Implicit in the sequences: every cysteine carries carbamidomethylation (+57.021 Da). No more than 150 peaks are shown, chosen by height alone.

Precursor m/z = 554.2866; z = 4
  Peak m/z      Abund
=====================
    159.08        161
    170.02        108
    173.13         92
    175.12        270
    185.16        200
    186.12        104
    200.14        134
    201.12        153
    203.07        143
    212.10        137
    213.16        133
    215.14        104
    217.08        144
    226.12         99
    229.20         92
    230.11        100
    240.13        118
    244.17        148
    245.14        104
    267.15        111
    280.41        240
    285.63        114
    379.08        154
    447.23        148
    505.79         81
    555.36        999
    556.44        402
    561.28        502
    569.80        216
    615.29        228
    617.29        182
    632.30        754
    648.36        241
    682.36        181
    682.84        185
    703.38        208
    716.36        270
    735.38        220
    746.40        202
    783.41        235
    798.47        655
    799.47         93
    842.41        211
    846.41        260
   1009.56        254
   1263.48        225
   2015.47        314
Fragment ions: 175.12 (y1), 447.23 (y4), 561.28 (y5), 569.80 (b9++), 615.29 (y6-NH3), 735.38 (b12++), 783.41 (b13-NH3++), 798.47 (b6), 799.47 (b6 isotope), 1009.56 (b8)
Best match: RKVWLDPNETTEIANANSR
How sure: very likely, 90%
Modified residues: none
Theoretical neutral mass: 2213.1189 Da
Error: -0.7 ppm
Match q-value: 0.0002
From protein: Large ribosomal subunit protein eL19 (RPL19A, A0A1D8PK40)
Observed mass: 2213.117 Da
Residues the ladder does not order: R1-D6, P7-N8, T10-E12, I13-A14, A16-S18

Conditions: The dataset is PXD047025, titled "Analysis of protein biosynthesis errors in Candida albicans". Taxon: Candida albicans. Sample details: strain: T0; genotype: wild type; material: cells; medium: YPD; time: exponential phase (OD 1.0-1.5). The protease used was trypsin. Tandem mass spectra were obtained on Q Exactive.